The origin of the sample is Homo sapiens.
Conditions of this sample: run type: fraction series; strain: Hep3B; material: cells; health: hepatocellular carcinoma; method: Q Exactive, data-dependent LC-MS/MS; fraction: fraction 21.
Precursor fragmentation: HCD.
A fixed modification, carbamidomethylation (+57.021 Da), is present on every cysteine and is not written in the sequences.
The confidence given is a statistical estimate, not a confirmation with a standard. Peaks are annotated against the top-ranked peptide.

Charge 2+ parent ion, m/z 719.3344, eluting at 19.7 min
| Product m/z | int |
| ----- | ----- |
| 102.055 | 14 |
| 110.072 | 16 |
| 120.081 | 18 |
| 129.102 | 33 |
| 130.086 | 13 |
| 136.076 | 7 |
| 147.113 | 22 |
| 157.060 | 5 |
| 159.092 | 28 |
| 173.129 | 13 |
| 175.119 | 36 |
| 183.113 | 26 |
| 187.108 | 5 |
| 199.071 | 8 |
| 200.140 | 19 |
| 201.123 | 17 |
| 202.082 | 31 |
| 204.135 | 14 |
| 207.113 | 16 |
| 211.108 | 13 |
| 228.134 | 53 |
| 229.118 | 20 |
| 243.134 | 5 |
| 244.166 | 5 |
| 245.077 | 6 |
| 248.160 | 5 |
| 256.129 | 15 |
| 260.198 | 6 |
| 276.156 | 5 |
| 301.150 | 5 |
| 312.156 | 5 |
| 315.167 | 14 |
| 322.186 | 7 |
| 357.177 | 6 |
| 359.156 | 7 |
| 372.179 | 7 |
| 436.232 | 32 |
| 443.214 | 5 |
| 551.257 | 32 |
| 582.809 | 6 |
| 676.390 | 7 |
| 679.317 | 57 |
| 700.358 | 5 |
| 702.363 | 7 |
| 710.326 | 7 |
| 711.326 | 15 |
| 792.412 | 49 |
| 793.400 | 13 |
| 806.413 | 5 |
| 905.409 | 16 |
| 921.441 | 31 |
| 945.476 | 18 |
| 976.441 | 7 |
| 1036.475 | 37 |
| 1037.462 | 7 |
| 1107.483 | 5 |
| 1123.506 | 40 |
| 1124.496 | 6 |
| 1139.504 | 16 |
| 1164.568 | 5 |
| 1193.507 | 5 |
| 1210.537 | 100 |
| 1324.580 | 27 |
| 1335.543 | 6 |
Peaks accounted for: 1210.537 y10, 679.317 y5, 228.134 b2, 792.412 y6, 1123.506 y9, 1036.475 y8, 175.119 y1, 436.232 y3, 551.257 y4, 202.082 internal NS, 921.441 y7, 1324.580 y11, 200.140 a2, 120.081 imm F, 315.167 b3, 102.055 imm E, 211.108 b2-NH3, 710.326 precursor-H2O++, 322.186 y2, 245.077 internal DE, 357.177 internal LQD, 1193.507 y10-NH3, 243.134 internal EL
Likeliest peptide: INSSDELQDNFR
Match probability: 0.99
Modifications: none
Explained intensity: 59%
Organism: Homo sapiens
Precursor neutral mass: 1436.654 Da
Order not fixed by the main ion series: none